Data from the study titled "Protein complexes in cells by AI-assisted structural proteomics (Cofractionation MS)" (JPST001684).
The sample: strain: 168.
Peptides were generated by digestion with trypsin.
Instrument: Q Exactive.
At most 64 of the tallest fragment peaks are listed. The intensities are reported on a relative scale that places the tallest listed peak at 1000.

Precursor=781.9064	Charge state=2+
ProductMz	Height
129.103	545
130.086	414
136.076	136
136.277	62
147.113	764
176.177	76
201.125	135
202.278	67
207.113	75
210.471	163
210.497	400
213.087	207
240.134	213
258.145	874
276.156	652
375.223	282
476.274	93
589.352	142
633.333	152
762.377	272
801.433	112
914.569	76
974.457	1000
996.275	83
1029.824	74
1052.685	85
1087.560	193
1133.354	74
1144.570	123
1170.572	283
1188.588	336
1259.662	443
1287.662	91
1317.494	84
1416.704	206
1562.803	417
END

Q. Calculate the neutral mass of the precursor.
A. The expression (m/z − 1.00728) × 2 evaluates to 1561.798 Da.

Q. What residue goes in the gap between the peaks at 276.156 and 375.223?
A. The peaks are 99.067 apart, matching valine (V) with residue mass 99.068.

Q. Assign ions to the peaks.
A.
| m/z | ion |
|---|---|
| 129.103 | y1-H2O |
| 130.086 | y1-NH3 |
| 136.076 | imm Y |
| 147.113 | y1 |
| 201.125 | int. TV |
| 207.113 | a2 |
| 213.087 | int. PD |
| 258.145 | y2-H2O |
| 276.156 | y2 |
| 375.223 | y3 |
| 476.274 | y4 |
| 589.352 | y5 |
| 633.333 | b5 |
| 762.377 | b6 |
| 801.433 | y7 |
| 974.457 | b8 |
| 1087.560 | b9 |
| 1170.572 | b10-H2O |
| 1188.588 | b10 |
| 1259.662 | a11 |
| 1287.662 | b11 |
| 1416.704 | b12 |
| 1562.803 | prec |

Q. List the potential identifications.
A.
1. AYRLEEPDLTVEK: near certain

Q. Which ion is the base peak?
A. The peak at m/z 974.457 comes from b8, that is, the first 8 residues (AYRLEEPD), charge 1+.

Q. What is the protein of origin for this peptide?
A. Phosphoenolpyruvate-protein phosphotransferase (ptsI, P08838), residues 18 to 30.

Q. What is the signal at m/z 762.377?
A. At m/z 762.377 the ion is b6, which denotes the first 6 residues (AYRLEE), charge 1+.